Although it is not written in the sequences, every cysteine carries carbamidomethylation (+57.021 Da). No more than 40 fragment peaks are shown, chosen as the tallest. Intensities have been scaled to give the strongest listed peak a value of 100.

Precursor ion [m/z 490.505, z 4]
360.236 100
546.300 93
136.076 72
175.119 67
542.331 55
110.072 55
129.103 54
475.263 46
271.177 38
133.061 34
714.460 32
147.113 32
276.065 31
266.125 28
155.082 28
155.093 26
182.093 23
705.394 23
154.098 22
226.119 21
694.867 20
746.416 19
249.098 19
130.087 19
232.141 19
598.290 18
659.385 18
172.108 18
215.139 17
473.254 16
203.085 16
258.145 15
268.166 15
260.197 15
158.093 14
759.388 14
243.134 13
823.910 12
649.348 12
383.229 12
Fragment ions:
| m/z | ion |
|---|---|
| 175.119 | y(1) +R |
| 232.141 | y(2) +G |
| 360.236 | y(3) +K |
| 475.263 | y(4) +D |
| 546.300 | y(5) +A |
| 659.385 | y(6) +L |
| 746.416 | y(7) +S |
| 694.867 | y(13)^2 |
| 759.388 | y(14)^2 +E |
| 823.910 | y(15)^2 +E |
| 158.093 | y(1)-NH3 |
| 182.093 | b(2)-H2O |
| 598.290 | b(11)-H2O^2 |
| 172.108 | a(2) |
| 215.139 | int(LE-CO) |
| 243.134 | int(LE) |
Best hit: QALEESSRPSQSLADKGR - confident
PTMs: none
Calculated monoisotopic mass: 1957.9817 Da
Share of listed intensity explained: 43%
Bond coverage: 10 of 17
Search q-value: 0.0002
Protein: Ciliary rootlet coiled-coil protein 2 (Crocc2, F6XLV1)
Observed mass: 1957.991 Da
Order not shown by the fragments: Q1-L3, S6-Q11

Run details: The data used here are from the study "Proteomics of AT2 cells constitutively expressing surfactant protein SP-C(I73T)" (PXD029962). Sample from Mus musculus. Sample conditions: strain: C57BL/6J; material: isolated lung alveolar type 2 cells; genotype: Sftpc I73T knock-in (I73T/CreERT). Peptides were produced with trypsin as the protease. Instrument: Q Exactive HF, HCD.